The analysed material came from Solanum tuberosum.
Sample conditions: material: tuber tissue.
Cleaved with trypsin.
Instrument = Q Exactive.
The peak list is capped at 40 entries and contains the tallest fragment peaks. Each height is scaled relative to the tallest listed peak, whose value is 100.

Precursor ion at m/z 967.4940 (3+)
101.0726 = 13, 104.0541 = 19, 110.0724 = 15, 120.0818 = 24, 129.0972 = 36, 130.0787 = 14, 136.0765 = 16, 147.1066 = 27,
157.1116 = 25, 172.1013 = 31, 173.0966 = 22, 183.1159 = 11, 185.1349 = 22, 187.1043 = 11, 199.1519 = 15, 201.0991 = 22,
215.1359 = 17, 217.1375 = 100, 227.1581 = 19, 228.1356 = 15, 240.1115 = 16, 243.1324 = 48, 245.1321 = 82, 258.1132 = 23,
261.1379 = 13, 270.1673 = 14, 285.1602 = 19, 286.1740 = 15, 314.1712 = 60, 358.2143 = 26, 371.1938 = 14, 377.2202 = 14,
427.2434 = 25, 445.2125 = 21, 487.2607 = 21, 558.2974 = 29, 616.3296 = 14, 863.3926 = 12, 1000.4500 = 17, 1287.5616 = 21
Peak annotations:
m/z 104.05: immonium M
m/z 110.07: immonium H
m/z 120.08: immonium F
m/z 217.14: a2
m/z 228.14: GGI internal
m/z 245.13: b2
m/z 314.17: LEA internal
m/z 358.21: b3
m/z 371.19: IEQ internal
m/z 377.22: y3
m/z 487.26: b4
m/z 558.30: b5
m/z 863.39: y8
m/z 1000.45: y9
m/z 1287.56: y12
Potential peptides: {"MILEAIEQVGGIFLVTADHGNAEDMVK": "fairly confident"}
Calculated monoisotopic mass: 2899.4460 Da
Matched intensity: 48%
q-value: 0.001
Measured neutral mass: 2899.460 Da
Order taken from the database: M1-I2, I6-V15, T16-D18, G20-D24, M25-K27